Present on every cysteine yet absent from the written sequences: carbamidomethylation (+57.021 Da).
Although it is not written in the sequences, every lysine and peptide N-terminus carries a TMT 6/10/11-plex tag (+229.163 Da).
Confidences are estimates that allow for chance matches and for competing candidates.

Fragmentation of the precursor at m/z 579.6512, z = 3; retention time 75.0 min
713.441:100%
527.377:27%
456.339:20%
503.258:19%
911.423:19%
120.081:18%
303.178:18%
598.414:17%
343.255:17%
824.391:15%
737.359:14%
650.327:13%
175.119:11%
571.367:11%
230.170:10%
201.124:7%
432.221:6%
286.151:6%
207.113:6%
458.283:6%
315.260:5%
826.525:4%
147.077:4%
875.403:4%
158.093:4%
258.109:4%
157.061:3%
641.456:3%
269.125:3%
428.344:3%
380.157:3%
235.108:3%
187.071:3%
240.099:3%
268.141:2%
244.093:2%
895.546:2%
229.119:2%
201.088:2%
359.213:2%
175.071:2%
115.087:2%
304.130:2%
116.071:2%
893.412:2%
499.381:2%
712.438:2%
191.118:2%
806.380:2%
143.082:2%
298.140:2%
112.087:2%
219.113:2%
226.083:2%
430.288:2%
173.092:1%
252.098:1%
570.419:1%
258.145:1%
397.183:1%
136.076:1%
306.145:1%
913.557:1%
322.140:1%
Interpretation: LIAADISSSFAEQR (0.99)
Mods: only the fixed ones | Explained intensity: 89% | Bonds covered: 13 of 13 | Species: Drosophila melanogaster | Observed mass: 1735.932 Da | Order taken from the database: none
Assignments:
175.119 → y1
303.178 → y2
432.221 → y3
503.258 → y4
650.327 → y5
737.359 → y6
824.391 → y7
911.423 → y8
343.255 → b1
456.339 → b2
527.377 → b3
598.414 → b4
713.441 → b5
826.525 → b6
913.557 → b7
158.093 → y1-NH3
286.151 → y2-NH3
806.380 → y7-H2O
893.412 → y8-H2O
895.546 → b7-H2O
315.260 → a1
428.344 → a2
499.381 → a3
570.419 → a4
115.087 → int(AA-CO)
143.082 → int(AA)
147.077 → int(SS-CO)
157.061 → int(SS-H2O)
173.092 → int(AE-CO)
175.071 → int(SS)
187.071 → int(AD)
191.118 → int(FA-CO)
201.088 → int(AE)
201.124 → int(IS)
207.113 → int(SF-CO)
219.113 → int(FA)
229.119 → int(DI)
235.108 → int(SF)
240.099 → int(EQ-H2O)
258.109 → int(EQ)
304.130 → int(SSF-H2O)
306.145 → int(SFA)
322.140 → int(SSF)
112.087 → imm R-NH3
120.081 → imm F
230.170 → cleaved tag

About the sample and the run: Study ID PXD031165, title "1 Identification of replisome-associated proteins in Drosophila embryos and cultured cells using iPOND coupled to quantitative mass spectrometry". The sample analysed here came from Drosophila melanogaster. Sample details: extract: iPOND streptavidin pull-down of EdU-labelled nascent chromatin; multiplexed conditions: EdU pulse and thymidine chase replicates. Peptides were produced with trypsin as the protease. Fragmentation type: HCD.